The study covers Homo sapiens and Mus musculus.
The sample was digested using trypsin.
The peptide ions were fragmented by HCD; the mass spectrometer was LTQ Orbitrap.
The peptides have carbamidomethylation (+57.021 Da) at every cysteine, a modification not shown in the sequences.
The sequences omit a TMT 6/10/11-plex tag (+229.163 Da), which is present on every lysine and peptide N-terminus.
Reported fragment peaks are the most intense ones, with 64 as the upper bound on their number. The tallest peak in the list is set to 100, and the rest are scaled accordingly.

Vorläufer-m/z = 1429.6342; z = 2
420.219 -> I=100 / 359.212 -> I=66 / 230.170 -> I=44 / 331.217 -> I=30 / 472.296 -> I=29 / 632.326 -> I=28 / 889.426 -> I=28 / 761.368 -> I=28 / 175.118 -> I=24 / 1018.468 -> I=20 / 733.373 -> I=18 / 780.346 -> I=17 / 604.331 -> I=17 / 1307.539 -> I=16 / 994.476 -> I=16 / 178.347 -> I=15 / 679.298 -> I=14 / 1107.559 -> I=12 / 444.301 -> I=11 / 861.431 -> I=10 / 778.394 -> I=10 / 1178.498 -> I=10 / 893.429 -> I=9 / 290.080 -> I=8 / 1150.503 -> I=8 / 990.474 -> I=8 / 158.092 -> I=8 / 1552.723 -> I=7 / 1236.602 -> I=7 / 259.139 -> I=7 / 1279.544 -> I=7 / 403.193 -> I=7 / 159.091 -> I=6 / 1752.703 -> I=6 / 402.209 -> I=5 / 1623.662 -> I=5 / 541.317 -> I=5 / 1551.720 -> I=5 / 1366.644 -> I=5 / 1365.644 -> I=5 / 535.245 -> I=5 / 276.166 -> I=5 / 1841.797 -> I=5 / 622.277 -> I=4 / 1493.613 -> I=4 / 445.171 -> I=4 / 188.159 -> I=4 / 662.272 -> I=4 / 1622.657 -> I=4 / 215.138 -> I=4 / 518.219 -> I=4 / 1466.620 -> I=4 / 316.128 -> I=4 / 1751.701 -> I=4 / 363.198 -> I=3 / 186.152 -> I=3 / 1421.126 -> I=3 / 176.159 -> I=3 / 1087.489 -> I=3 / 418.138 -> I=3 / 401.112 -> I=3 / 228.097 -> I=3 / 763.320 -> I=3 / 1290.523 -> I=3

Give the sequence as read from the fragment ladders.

The precursor at m/z 1429.6342 with charge 2+ has a neutral mass of 2857.254 Da.

Starting from water plus a proton (19.018), the y series reads from the C-terminus:
y1 175.118: +156.100 = R
y2 276.166: +101.048 = T
y3 363.198: +87.032 = S
y4 420.219: +57.021 = G
y5 535.245: +115.026 = D
y6 622.277: +87.032 = S
y7 679.298: +57.021 = G
y8 780.346: +101.048 = T
y9 893.429: +113.083 = L/I
y10 994.476: +101.047 = T
y11 1107.559: +113.083 = L/I
y12 1236.602: +129.043 = E
y13 1365.644: +129.042 = E
y14 1551.720: +186.076 = W
Last y -> MH+ (whole peptide): 1306.54 = a gap, left open

Starting from a proton (1.007), the b series reads from the N-terminus:
b1 359.212: +358.205 = E with the terminal +229.16
b2 472.296: +113.084 = L/I
b3 632.326: +160.030 = C(+57.02)
b4 761.368: +129.042 = E
b5 889.426: +128.058 = Q
b6 1018.468: +129.042 = E
b7 1178.498: +160.030 = C(+57.02)
b8 1307.539: +129.041 = E
b9 1493.613: +186.074 = W
b10 1622.657: +129.044 = E
b11 1751.701: +129.044 = E

The sequence assigned to this spectrum is ELCEQECEWEEITITGSDGSTR, and its computed mass is 2857.259 Da. The mass differences alone cannot distinguish L from I.

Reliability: near certain, 99%
Explained peaks: 158.092 is y1-NH3, 159.091 is imm(W), 175.118 is y1, 215.138 is internal IT, 230.170 is intact tag, 259.139 is y2-NH3, 276.166 is y2, 290.080 is internal CE, 316.128 is internal EW, 331.217 is a1, 359.212 is b1, 363.198 is y3, 402.209 is y4-H2O, 403.193 is y4-NH3, 418.138 is internal CEQ, 420.219 is y4, 444.301 is a2, 445.171 is internal EWE, 472.296 is b2, 518.219 is y5-NH3, 535.245 is y5, 604.331 is a3, 622.277 is y6, 632.326 is b3, 662.272 is y7-NH3, 679.298 is y7, 733.373 is a4, 761.368 is b4, 763.320 is y8-NH3, 780.346 is y8, 861.431 is a5, 889.426 is b5, 893.429 is y9, 990.474 is a6, 994.476 is y10, 1018.468 is b6, 1107.559 is y11, 1150.503 is a7, 1178.498 is b7, 1236.602 is y12, 1279.544 is a8, 1290.523 is b8-NH3, 1307.539 is b8, 1365.644 is y13, 1366.644 is y13 iso1, 1421.126 is precursor-NH3 2+, 1493.613 is b9, 1551.720 is y14, 1552.723 is y14 iso1, 1622.657 is b10, 1623.662 is b10 iso1, 1751.701 is b11, 1752.703 is b11 iso1